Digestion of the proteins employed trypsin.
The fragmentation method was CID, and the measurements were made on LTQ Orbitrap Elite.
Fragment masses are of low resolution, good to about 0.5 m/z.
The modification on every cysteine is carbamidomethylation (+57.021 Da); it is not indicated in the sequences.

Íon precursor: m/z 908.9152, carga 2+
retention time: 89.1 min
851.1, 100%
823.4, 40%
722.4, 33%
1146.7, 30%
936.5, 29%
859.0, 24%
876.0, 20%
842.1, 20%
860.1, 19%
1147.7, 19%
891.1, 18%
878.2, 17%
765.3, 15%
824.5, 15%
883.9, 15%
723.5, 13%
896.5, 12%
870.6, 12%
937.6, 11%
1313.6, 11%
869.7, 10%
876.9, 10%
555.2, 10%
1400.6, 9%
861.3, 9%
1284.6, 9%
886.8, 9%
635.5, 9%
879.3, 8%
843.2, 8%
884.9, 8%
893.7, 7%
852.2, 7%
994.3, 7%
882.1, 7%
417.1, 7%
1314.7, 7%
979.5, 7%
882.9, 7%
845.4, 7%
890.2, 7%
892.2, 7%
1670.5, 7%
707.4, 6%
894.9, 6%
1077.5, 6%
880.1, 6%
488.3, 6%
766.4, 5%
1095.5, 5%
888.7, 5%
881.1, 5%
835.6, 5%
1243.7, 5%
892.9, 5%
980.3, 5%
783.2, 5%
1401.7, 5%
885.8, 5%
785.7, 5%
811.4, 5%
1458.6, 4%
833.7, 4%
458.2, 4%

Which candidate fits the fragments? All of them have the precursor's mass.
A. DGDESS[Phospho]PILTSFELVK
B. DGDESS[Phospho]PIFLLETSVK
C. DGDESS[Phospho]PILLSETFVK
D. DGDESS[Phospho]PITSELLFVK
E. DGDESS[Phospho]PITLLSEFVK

A; DGDESS[Phospho]PILTSFELVK. Matching b and y ions: 16 for A, 9 for B, 11 for C, 10 for D and 12 for E.

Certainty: high
Alternatives: DGDES[Phospho]SPILTSFELVK [very low]
Marked peaks, assuming the first:
b4: 417.1
y4: 488.3
y5: 635.5
y6: 722.4
y6 iso1: 723.5
y13++: 765.3
b8-H3PO4: 783.2
y7: 823.4
y7 iso1: 824.5
y15++: 851.1
y8: 936.5
y8 iso1: 937.6
b9: 994.3
b10-H2O: 1077.5
b10: 1095.5
y10: 1146.7
y10 iso1: 1147.7
y11: 1313.6
y11 iso1: 1314.7
y12: 1400.6
y12 iso1: 1401.7
b13: 1458.6